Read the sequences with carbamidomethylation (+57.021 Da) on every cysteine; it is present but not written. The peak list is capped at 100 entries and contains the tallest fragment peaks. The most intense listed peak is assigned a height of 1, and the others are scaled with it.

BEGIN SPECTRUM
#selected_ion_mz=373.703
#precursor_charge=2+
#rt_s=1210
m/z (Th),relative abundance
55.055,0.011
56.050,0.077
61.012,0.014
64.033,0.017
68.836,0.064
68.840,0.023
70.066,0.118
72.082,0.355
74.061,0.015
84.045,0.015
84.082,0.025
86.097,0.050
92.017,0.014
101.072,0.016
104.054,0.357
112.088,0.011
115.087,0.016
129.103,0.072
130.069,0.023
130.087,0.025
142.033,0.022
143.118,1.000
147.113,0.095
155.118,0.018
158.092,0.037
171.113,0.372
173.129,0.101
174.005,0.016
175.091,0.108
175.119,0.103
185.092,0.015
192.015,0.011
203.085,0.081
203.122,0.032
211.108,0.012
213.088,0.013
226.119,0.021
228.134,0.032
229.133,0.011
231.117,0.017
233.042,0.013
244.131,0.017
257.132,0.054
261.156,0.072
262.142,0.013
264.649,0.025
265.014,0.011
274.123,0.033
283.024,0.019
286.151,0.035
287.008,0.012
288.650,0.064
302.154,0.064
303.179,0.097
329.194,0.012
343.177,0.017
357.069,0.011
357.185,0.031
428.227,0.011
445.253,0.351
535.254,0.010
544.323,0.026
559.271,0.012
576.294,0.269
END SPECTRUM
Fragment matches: 175.119 (y1 +R), 303.179 (y3 +GA), 445.253 (y5 +AA), 576.294 (y6 +M), 288.650 (y6(2+)), 171.113 (b2 +AV), 302.154 (b3 +M), 158.092 (y1-NH3), 229.133 (y2-NH3), 286.151 (y3-NH3), 357.185 (y4-NH3), 428.227 (y5-NH3), 559.271 (y6-NH3), 143.118 (a2), 175.091 (internal MA-CO), 203.085 (internal MA), 203.122 (internal VM-CO), 231.117 (internal VM), 274.123 (internal MAA), 72.082 (immonium V), 104.054 (immonium M), 112.088 (immonium R-NH3)
Peptide: AVMAAGAR
P(correct): 0.80
Precursor neutral mass: 745.391 Da

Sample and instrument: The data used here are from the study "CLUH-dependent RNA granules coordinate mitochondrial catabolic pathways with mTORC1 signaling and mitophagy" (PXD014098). Source organism: Mus musculus. Experimental condition: material: primary hepatocytes; genotype: liver-specific Cluh knockout. Cleaved with trypsin. Fragmentation: HCD; instrument: Q Exactive.